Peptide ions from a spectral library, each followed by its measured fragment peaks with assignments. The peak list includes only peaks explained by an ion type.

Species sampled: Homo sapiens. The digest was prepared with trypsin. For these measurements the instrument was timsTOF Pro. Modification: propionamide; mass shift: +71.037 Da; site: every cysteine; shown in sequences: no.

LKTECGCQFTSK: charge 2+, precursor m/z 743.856
472.274 1 b4
482.266 5 y4
593.304 1 y5-NH3
610.323 4 y5
623.268 2 y10(2+)
646.323 1 b5
841.395 6 y7
1005.453 1 b8
1015.442 8 y8
1144.476 6 y9
1152.503 1 b9
1245.509 10 y10
1253.574 2 b10
1340.595 1 b11
1373.624 4 y11
1486.705 100 precursor
How sure: confident, 99%

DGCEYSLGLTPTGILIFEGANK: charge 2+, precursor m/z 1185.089
369.213 8 int. GLTP
389.221 10 y4
476.145 11 b4
518.265 18 y5
639.212 12 b5
665.324 45 y6
726.246 12 b6
778.415 15 y7
821.309 38 b7-H2O
839.326 10 b7
891.480 13 y8
896.336 11 b8
991.412 13 b9-H2O
1009.436 36 b9
1082.483 8 a10
1092.461 21 b10-H2O
1110.478 31 b10
1259.689 100 y12
1360.739 25 y13
1473.812 10 y14
1530.861 7 y15
How sure: confident, 99%